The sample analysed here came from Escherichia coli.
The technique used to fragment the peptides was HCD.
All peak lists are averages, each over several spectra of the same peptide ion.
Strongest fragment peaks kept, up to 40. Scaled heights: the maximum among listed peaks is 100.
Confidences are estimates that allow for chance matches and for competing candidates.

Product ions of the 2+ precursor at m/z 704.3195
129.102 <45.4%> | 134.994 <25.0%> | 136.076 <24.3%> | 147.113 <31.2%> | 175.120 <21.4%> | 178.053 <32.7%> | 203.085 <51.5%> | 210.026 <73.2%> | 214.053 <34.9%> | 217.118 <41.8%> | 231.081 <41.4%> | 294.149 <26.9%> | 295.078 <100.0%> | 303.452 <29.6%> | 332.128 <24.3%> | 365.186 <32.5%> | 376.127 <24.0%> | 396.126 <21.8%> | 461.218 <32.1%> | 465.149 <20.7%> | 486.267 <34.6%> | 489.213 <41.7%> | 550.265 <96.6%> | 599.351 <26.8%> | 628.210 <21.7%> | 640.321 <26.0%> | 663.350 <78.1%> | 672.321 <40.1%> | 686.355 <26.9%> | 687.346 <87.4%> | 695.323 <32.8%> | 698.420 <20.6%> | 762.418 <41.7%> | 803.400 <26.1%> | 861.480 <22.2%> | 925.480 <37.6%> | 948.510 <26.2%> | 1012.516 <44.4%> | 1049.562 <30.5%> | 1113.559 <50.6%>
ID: M[Oxidation]M[Oxidation]TSYVIGQAM[Oxidation]K (confident, 99%)
Modifications: oxidation on M1, oxidation on M2 and oxidation on M11
Chemical formula: C58H98N14O20S3
Calculated mass: 1406.6244 Da
Explained intensity: 61%
Source protein: D-alanyl-D-alanine carboxypeptidase DacA (dacA, P0AEB2)
Marked peaks: 129.102 is y1-H2O; 136.076 is Y immonium; 147.113 is y1; 231.081 is b2-CH4SO; 294.149 is y2; 295.078 is b2; 332.128 is b3-CH4SO; 365.186 is y3; 396.126 is b3; 465.149 is b4-H2O; 486.267 is y5-CH4SO; 550.265 is y5; 599.351 is y6-CH4SO; 628.210 is b5-H2O; 663.350 is y6; 672.321 is precursor-CH4SO++; 698.420 is y7-CH4SO; 762.418 is y7; 861.480 is y8-CH4SO; 925.480 is y8; 948.510 is y9-CH4SO; 1012.516 is y9; 1049.562 is y10-CH4SO; 1113.559 is y10